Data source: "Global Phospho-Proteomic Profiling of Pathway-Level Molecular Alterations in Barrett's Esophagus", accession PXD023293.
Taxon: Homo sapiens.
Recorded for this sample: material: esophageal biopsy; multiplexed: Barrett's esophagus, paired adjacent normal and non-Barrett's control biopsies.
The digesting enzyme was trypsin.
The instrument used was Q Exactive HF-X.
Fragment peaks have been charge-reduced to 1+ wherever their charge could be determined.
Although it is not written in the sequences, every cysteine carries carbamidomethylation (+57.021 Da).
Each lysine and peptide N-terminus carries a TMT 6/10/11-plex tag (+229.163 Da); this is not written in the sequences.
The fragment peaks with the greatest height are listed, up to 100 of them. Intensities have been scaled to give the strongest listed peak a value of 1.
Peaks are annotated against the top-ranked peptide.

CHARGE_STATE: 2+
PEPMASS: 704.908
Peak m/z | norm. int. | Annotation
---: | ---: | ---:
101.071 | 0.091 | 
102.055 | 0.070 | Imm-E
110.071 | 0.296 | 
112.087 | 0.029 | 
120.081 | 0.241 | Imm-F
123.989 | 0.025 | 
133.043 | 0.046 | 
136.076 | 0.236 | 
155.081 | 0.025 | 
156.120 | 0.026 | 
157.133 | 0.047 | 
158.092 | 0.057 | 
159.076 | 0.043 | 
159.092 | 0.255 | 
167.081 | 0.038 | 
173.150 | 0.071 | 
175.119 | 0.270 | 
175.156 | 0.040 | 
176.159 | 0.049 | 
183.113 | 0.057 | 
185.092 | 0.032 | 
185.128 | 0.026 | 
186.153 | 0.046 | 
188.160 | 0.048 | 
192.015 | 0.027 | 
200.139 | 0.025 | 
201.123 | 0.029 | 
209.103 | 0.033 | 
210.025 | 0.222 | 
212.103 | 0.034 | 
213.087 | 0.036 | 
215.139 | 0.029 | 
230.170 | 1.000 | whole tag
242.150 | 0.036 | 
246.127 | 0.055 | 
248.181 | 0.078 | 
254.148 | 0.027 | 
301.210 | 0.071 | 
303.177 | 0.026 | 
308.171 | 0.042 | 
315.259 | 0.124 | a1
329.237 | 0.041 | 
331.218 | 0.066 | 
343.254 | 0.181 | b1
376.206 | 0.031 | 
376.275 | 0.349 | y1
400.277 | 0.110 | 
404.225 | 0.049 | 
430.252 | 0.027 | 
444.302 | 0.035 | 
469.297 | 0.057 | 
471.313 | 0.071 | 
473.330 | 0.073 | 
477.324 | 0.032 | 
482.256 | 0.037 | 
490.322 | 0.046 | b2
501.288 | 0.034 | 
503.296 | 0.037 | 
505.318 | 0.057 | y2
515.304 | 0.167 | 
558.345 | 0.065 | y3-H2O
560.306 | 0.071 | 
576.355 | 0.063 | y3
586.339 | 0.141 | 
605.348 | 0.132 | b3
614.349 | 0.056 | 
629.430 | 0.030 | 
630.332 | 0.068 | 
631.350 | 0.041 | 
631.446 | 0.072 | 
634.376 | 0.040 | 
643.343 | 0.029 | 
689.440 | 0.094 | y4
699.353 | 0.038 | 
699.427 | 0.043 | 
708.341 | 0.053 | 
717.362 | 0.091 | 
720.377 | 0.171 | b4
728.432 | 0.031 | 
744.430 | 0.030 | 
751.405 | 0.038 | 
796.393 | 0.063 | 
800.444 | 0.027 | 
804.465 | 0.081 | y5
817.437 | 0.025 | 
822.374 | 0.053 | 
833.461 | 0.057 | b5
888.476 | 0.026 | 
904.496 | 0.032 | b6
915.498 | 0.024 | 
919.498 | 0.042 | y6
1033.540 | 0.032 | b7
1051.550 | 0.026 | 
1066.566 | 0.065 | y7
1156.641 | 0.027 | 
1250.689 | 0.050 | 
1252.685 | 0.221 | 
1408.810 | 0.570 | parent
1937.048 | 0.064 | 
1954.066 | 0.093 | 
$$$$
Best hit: LFDDLAEK (near certain, 99%)
Modified residues: only the fixed ones; Monoisotopic mass: 1407.8015 Da; Explained intensity: 41%; Cleavages seen: 7 of 7; Observed mass: 1407.801 Da; Stretches of unproven order: none